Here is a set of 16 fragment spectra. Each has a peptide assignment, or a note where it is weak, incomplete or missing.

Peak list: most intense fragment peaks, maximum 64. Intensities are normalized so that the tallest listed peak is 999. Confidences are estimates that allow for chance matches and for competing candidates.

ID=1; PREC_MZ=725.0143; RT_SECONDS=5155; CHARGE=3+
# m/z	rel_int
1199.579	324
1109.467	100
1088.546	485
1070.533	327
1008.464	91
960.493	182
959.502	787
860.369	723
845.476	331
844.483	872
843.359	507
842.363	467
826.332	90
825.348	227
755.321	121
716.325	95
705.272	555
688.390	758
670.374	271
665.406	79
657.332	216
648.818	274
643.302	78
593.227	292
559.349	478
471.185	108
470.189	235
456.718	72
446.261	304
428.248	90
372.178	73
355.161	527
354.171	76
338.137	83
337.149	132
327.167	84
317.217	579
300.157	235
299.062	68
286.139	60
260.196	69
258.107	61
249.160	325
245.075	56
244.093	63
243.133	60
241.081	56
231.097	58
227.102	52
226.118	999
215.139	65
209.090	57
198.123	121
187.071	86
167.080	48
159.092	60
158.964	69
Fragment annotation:
  260.196 y2
  317.217 y3
  446.261 y4
  559.349 y5
  688.390 y6
  844.483 y8
  959.502 y9
  1088.546 y10
  657.332 y12++
  716.325 b6
  860.369 b8
  428.248 y4-H2O
  670.374 y6-H2O
  1070.533 y10-H2O
  1199.579 y11-NH3
  648.818 y12-NH3++
  226.118 b2-NH3
  354.171 b3-H2O
  355.161 b3-NH3
  755.321 b7-H2O
  842.363 b8-H2O
  843.359 b8-NH3
  187.071 EG internal
  215.139 EL-CO internal
  231.097 TE internal
  243.133 EL internal
  244.093 NE internal
  245.075 ED internal
  258.107 QE internal
  286.139 GVE internal
  300.157 LEG internal
  372.178 ELE internal
  470.189 PQED internal
ID: KNENTEGSPQEDGVELEGLK
Estimated probability: 99%
Competing matches: none
Chemical formula: C89H145N25O38
Matched intensity: 76%
Backbone bonds with an ion: 10 of 19
Observed mass: 2172.021 Da

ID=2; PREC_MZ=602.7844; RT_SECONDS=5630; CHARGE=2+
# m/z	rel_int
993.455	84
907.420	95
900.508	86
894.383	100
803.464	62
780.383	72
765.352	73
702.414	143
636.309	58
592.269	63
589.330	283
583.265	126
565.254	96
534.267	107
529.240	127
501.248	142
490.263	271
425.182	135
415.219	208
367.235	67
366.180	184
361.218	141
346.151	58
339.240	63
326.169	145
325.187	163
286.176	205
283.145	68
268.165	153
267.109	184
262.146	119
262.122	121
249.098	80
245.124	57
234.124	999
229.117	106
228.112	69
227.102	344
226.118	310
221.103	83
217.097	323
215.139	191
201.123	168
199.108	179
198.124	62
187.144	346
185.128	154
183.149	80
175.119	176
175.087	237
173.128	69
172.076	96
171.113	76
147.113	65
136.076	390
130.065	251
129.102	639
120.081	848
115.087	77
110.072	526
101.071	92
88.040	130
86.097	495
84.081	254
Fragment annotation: nothing assigned
ID: not identified
Observed mass: 1203.554 Da

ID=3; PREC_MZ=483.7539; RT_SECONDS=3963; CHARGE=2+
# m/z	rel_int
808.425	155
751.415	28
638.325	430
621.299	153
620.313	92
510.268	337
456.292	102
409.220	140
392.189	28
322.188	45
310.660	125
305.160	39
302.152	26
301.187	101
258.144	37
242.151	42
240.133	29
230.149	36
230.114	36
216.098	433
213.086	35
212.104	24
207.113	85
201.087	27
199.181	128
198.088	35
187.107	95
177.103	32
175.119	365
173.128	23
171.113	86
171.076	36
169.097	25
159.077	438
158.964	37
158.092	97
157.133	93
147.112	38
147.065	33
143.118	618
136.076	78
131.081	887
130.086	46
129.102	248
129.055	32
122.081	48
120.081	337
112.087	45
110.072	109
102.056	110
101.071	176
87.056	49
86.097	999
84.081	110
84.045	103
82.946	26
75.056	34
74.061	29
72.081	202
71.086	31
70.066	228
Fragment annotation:
  175.119 y1
  322.188 y2
  409.220 y3
  510.268 y4
  638.325 y5
  751.415 y6
  808.425 y7
  159.077 b2
  216.098 b3
  158.092 y1-NH3
  305.160 y2-NH3
  392.189 y3-NH3
  620.313 y5-H2O
  621.299 y5-NH3
  310.660 y5-H2O++
  198.088 b3-H2O
  131.081 a2
  143.118 GI-CO internal
  171.113 GI internal
  212.104 QT-H2O internal
  230.114 QT internal
  242.151 IQ internal
  74.061 imm. T
  84.045 imm. Q-NH3
  86.097 imm. L/I
  101.071 imm. Q
  112.087 imm. R-NH3
  120.081 imm. F
ID: SAGIQTSFR
Estimated probability: 99%
Competing matches: none
Chemical formula: C41H67N13O14
Matched intensity: 73%
Backbone bonds with an ion: 7 of 8
Observed mass: 965.493 Da

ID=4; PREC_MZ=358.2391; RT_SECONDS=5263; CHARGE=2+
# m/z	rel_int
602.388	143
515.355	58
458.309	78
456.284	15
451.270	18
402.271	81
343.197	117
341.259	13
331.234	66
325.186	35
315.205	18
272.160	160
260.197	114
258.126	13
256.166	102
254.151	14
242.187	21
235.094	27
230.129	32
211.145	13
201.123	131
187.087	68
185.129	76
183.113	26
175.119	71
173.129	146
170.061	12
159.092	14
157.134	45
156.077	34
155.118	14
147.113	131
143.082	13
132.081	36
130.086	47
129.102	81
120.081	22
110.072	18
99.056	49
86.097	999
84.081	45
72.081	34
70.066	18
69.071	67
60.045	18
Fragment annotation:
  147.113 y1
  260.197 y2
  331.234 y3
  402.271 y4
  515.355 y5
  602.388 y6
  201.123 b2
  456.284 b5
  129.102 y1-H2O
  130.086 y1-NH3
  242.187 y2-H2O
  183.113 b2-H2O
  173.129 a2
  143.082 AA internal
  157.134 LA-CO internal
  185.129 LA internal
  254.151 SLA-H2O internal
  256.166 LAA internal
  272.160 SLA internal
  343.197 SLAA internal
  60.045 imm. S
  84.081 imm. K-NH3
  86.097 imm. L/I
ID: LSLAALK
Estimated probability: 99%
Competing matches: none
Chemical formula: C33H62N8O9
Matched intensity: 79%
Backbone bonds with an ion: 6 of 6
Observed mass: 714.464 Da

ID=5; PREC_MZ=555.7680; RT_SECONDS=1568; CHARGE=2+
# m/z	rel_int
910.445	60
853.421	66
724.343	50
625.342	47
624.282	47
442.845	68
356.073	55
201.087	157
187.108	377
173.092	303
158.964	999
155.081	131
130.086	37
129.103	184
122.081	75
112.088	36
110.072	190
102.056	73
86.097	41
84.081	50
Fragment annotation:
  187.108 y2
  625.342 y7
  853.421 y11
  910.445 y12
  201.087 b2
  173.092 a2
  102.056 imm. E
  112.088 imm. R-NH3
ID: AEGGGGGGRPGAPA
Estimated probability: 90%
Competing matches: none
Chemical formula: C44H71N17O17
Matched intensity: 37%
Backbone bonds with an ion: 4 of 13
Observed mass: 1109.521 Da

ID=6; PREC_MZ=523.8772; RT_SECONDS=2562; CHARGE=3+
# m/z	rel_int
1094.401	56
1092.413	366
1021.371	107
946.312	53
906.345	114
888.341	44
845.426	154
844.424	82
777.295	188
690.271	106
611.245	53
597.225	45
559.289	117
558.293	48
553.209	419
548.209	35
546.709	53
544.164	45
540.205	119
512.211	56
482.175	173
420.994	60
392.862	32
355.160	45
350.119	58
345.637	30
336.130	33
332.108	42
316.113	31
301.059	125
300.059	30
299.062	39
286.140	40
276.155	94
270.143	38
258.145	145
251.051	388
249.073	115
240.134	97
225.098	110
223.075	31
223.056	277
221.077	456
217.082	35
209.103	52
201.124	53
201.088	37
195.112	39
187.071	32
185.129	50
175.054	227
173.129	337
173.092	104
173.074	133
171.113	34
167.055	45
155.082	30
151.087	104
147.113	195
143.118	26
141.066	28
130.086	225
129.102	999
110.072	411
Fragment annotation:
  147.113 y1
  276.155 y2
  482.175 y4
  553.209 y5
  690.271 y6
  345.637 y6++
  777.295 y7
  906.345 y8
  1021.371 y9
  1092.413 y10
  546.709 y10++
  129.102 y1-H2O
  130.086 y1-NH3
  258.145 y2-H2O
  888.341 y8-H2O
  286.140 VAD internal
  316.113 ADE internal
  332.108 DES internal
  350.119 TC(mmts)V internal
  110.072 imm. H
ID: KTC(mmts)VADESHAGC(mmts)EK
Estimated probability: 99%
Competing matches: none
Chemical formula: C60H100N18O23S4
Matched intensity: 48%
Backbone bonds with an ion: 9 of 13
Observed mass: 1568.610 Da

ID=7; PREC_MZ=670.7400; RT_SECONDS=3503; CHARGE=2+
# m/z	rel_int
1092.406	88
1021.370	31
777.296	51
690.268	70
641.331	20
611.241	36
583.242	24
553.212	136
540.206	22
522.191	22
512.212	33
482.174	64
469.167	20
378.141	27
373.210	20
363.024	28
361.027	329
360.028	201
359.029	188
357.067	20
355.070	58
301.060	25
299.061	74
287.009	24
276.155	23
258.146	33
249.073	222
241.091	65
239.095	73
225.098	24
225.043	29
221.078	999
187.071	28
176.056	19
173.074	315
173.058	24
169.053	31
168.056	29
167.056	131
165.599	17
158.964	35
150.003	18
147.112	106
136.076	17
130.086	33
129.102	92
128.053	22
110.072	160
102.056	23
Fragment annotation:
  147.112 y1
  276.155 y2
  482.174 y4
  553.212 y5
  690.268 y6
  777.296 y7
  1021.370 y9
  1092.406 y10
  249.073 b2
  129.102 y1-H2O
  130.086 y1-NH3
  258.146 y2-H2O
  221.078 a2
  187.071 AD internal
  225.098 SH internal
  469.167 DESH internal
  102.056 imm. E
  110.072 imm. H
ID: C(mmts)VADESHAGC(mmts)EK
Estimated probability: 99%
Competing matches: none
Chemical formula: C50H81N15O20S4
Matched intensity: 53%
Backbone bonds with an ion: 8 of 11
Observed mass: 1339.465 Da

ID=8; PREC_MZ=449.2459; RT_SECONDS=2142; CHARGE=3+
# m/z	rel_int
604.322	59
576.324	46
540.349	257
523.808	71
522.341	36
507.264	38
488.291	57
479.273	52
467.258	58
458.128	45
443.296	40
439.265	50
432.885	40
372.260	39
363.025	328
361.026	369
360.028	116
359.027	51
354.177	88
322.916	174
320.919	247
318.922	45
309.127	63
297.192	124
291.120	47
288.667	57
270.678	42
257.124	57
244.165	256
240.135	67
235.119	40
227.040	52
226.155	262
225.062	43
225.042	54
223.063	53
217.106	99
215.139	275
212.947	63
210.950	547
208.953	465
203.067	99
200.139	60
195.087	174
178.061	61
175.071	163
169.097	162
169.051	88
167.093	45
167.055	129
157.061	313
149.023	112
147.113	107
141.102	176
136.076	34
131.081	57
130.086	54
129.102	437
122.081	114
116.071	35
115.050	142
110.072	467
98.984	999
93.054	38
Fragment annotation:
  147.113 y1
  244.165 y2
  372.260 y3
  443.296 y4
  540.349 y5
  270.678 y5++
  488.291 y9++
  523.808 y10++
  203.067 b2
  129.102 y1-H2O
  130.086 y1-NH3
  226.155 y2-H2O
  175.071 a2
  110.072 imm. H
ID: SDPAANLHPAKPK
Estimated probability: 98%
Competing matches: none
Chemical formula: C59H96N18O18
Matched intensity: 26%
Backbone bonds with an ion: 8 of 12
Observed mass: 1344.716 Da

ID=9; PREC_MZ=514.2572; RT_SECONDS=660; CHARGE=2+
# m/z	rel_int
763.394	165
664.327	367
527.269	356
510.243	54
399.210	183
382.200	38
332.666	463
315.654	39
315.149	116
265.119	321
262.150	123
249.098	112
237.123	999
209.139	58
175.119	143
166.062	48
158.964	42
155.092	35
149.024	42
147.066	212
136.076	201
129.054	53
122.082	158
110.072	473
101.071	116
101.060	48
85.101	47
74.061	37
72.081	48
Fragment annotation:
  175.119 y1
  262.150 y2
  399.210 y3
  527.269 y4
  664.327 y5
  332.666 y5++
  763.394 y6
  382.200 y6++
  265.119 b2
  510.243 y4-NH3
  74.061 a1
  237.123 a2
  72.081 imm. V
  101.071 imm. Q
  110.072 imm. H
  136.076 imm. Y
ID: TYVHQHSR
Estimated probability: 99%
Competing matches: none
Chemical formula: C44H66N16O13
Matched intensity: 80%
Backbone bonds with an ion: 6 of 7
Observed mass: 1026.500 Da

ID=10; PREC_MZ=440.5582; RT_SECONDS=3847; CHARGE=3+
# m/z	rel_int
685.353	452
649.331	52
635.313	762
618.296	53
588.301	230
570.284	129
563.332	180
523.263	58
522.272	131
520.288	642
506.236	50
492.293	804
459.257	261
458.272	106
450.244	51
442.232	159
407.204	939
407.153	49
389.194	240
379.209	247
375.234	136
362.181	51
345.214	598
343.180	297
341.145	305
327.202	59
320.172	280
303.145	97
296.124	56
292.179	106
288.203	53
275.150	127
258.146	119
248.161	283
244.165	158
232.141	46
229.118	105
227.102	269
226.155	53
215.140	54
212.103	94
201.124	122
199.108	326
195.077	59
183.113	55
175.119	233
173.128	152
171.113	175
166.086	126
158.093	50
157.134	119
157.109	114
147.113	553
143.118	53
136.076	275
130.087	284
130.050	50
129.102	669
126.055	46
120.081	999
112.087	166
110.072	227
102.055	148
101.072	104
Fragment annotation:
  147.113 y1
  248.161 y2
  345.214 y3
  459.257 y4
  588.301 y5
  685.353 y6
  343.180 y6++
  320.172 b2
  407.204 b3
  520.288 b4
  635.313 b5
  129.102 y1-H2O
  130.087 y1-NH3
  327.202 y3-H2O
  442.232 y4-NH3
  570.284 y5-H2O
  303.145 b2-NH3
  389.194 b3-H2O
  292.179 a2
  379.209 a3
  492.293 a4
  171.113 PT-CO internal
  173.128 SL-CO internal
  183.113 SL-H2O internal
  199.108 PT internal
  201.124 SL internal
  212.103 NP internal
  227.102 PE internal
  229.118 LD internal
  341.145 PEN internal
  102.055 imm. E
  112.087 imm. R-NH3
  136.076 imm. Y
ID: RYSLDPENPTK
Estimated probability: 99%
Competing matches: none
Chemical formula: C57H90N16O20
Matched intensity: 73%
Backbone bonds with an ion: 9 of 10
Observed mass: 1318.653 Da

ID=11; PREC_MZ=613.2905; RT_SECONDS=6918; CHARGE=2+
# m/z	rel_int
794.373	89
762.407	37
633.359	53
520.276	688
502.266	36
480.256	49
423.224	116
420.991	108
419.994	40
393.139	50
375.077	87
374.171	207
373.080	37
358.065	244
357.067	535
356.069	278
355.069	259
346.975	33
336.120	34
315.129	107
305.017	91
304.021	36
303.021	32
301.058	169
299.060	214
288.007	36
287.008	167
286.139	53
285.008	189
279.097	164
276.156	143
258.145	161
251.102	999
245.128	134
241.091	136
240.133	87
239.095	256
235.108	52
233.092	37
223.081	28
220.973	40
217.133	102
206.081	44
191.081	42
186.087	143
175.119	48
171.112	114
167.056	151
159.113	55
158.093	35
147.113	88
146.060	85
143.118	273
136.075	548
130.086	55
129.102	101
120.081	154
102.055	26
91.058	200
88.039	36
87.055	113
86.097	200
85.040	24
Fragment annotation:
  147.113 y1
  276.156 y2
  423.224 y3
  520.276 y4
  633.359 y5
  762.407 y6
  279.097 b2
  393.139 b3
  129.102 y1-H2O
  130.086 y1-NH3
  258.145 y2-H2O
  502.266 y4-H2O
  88.039 a1
  251.102 a2
  315.129 NAE internal
  374.171 PFE internal
  86.097 imm. L/I
  87.055 imm. N
  102.055 imm. E
  120.081 imm. F
  136.075 imm. Y
ID: DYNAEIPFEK
Estimated probability: 99%
Competing matches: none
Chemical formula: C56H80N12O19
Matched intensity: 46%
Backbone bonds with an ion: 8 of 9
Observed mass: 1224.566 Da

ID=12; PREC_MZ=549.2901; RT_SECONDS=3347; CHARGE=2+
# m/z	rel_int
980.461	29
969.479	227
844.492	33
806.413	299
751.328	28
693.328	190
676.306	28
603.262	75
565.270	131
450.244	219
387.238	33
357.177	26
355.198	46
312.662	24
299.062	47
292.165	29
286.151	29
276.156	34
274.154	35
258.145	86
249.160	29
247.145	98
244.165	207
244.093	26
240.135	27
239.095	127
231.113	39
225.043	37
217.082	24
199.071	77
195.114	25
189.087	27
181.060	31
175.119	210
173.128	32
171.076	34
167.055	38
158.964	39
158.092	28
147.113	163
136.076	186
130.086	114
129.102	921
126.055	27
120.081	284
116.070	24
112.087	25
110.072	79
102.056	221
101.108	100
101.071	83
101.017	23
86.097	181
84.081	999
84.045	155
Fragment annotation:
  175.119 y1
  450.244 y3
  565.270 y4
  693.328 y5
  806.413 y6
  969.479 y7
  292.165 b2
  158.092 y1-NH3
  286.151 y2-NH3
  676.306 y5-NH3
  274.154 b2-H2O
  387.238 b3-H2O
  101.108 a1
  357.177 IQD internal
  84.045 imm. Q-NH3
  84.081 imm. K-NH3
  86.097 imm. L/I
  101.071 imm. Q
  112.087 imm. R-NH3
  120.081 imm. F
  136.076 imm. Y
ID: KYIQDFQR
Estimated probability: 99%
Competing matches: none
Chemical formula: C50H76N14O14
Matched intensity: 55%
Backbone bonds with an ion: 6 of 7
Observed mass: 1096.566 Da

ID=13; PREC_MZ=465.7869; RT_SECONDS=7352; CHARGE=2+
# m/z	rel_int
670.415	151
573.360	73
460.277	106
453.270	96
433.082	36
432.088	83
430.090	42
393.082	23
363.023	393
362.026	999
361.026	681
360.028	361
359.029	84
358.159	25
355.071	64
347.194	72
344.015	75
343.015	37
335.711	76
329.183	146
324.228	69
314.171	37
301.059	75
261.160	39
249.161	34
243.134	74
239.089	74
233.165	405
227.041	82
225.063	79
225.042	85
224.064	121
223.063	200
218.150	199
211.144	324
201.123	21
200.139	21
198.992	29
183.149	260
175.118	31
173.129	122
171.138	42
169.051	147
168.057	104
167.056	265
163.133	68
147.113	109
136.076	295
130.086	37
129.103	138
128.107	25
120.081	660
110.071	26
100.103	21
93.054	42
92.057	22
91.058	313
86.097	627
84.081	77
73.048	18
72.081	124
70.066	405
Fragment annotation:
  147.113 y1
  218.150 y2
  347.194 y3
  460.277 y4
  573.360 y5
  670.415 y6
  335.711 y6++
  261.160 b2
  129.103 y1-H2O
  130.086 y1-NH3
  200.139 y2-H2O
  201.123 y2-NH3
  329.183 y3-H2O
  233.165 a2
  314.171 IEA internal
  324.228 PLI internal
  453.270 PLIE internal
  70.066 imm. P
  84.081 imm. K-NH3
  86.097 imm. L/I
  120.081 imm. F
ID: LFPLIEAK
Estimated probability: 95%
Competing matches: none
Chemical formula: C46H75N9O11
Matched intensity: 37%
Backbone bonds with an ion: 6 of 7
Observed mass: 929.559 Da

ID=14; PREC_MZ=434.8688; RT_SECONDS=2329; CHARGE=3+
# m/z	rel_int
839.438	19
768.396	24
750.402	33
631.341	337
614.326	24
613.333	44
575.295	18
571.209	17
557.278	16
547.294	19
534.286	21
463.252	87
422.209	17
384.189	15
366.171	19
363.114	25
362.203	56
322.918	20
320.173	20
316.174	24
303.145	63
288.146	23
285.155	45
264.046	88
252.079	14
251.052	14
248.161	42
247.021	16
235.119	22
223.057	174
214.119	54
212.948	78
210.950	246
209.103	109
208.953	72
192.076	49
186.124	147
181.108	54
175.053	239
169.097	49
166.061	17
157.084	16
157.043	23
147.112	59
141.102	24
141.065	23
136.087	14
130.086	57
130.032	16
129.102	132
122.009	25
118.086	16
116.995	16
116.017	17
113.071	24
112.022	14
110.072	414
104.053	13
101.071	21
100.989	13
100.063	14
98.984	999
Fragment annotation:
  147.112 y1
  248.161 y2
  362.203 y3
  463.252 y4
  534.286 y5
  631.341 y6
  316.174 y6++
  768.396 y7
  839.438 y8
  251.052 b2
  129.102 y1-H2O
  130.086 y1-NH3
  613.333 y6-H2O
  223.057 a2
  285.155 NVA internal
  363.114 C(mmts)NV internal
  384.189 PATN internal
  110.072 imm. H
ID: TC(mmts)NVAHPATNTK
Estimated probability: 99%
Competing matches: none
Chemical formula: C52H87N17O18S2
Matched intensity: 36%
Backbone bonds with an ion: 9 of 11
Observed mass: 1301.585 Da

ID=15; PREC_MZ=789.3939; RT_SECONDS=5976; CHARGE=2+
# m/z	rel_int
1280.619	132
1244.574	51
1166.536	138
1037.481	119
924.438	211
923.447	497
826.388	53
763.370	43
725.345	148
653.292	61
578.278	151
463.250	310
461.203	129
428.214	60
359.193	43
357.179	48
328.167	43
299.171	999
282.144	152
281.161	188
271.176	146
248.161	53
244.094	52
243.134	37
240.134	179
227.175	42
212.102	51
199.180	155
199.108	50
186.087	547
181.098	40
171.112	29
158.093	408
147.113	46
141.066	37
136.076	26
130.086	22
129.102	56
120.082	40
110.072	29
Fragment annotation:
  147.113 y1
  248.161 y2
  463.250 y4
  578.278 y5
  725.345 y6
  826.388 y7
  923.447 y8
  1037.481 y9
  1166.536 y10
  186.087 b2
  299.171 b3
  129.102 y1-H2O
  130.086 y1-NH3
  359.193 y3-NH3
  281.161 b3-H2O
  282.144 b3-NH3
  158.093 a2
  271.176 a3
  171.112 PT-CO internal
  181.098 PT-H2O internal
  199.108 PT internal
  199.180 LI-CO internal
  212.102 NP internal
  227.175 LI internal
  243.134 IE internal
  244.094 EN internal
  357.179 IEN internal
  461.203 PTFD internal
  120.082 imm. F
ID: NALIENPTFDSQTK
Estimated probability: 99%
Competing matches: none
Chemical formula: C68H108N18O25
Matched intensity: 84%
Backbone bonds with an ion: 11 of 13
Observed mass: 1576.773 Da

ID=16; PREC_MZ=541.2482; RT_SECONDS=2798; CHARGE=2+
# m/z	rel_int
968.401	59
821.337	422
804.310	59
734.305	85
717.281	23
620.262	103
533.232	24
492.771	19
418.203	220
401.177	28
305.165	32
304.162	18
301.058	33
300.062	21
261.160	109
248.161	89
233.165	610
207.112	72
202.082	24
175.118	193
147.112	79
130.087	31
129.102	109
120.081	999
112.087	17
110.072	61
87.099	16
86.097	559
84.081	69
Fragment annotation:
  175.118 y1
  304.162 y2
  418.203 y3
  533.232 y4
  620.262 y5
  734.305 y6
  821.337 y7
  968.401 y8
  261.160 b2
  401.177 y3-NH3
  717.281 y6-NH3
  804.310 y7-NH3
  233.165 a2
  202.082 SN internal
  86.097 imm. L/I
  112.087 imm. R-NH3
  120.081 imm. F
  87.099 imm. L/I iso1
ID: LFSNSDNER
Estimated probability: 99%
Competing matches: none
Chemical formula: C44H68N14O18
Matched intensity: 85%
Backbone bonds with an ion: 8 of 8
Observed mass: 1080.482 Da

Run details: Source organism: Homo sapiens. Recorded for this sample: material: nuclear extract of leukemia cells; treatment: anti-BRD4 pull-down; extract: BRD4 immunopurification, on-bead digest. Proteolysis: trypsin. Instrument used: Q Exactive. Fragmentation used: HCD.